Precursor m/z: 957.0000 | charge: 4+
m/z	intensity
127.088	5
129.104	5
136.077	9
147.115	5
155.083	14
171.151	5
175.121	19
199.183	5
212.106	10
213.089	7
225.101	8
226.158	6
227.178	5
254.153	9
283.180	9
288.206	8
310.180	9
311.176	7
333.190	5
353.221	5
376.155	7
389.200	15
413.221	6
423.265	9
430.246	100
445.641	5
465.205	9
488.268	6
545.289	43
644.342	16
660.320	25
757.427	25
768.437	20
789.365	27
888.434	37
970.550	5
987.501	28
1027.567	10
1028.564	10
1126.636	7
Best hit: (+42.01)-GMC(+57.02)LFLQSLRQKQPERLC(+57.02)SGPGIVGNVLVDPSAR 60%
Marked peaks: y1 175.121; y3 333.190; y4 430.246; y6 644.342; y7 757.427; y9 970.550; y10 1027.567; y11 1126.636; y4-NH3 413.221; GPG internal 212.106; y10 13C 1028.564

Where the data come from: The biological material was derived from Homo sapiens. These are HCD spectra.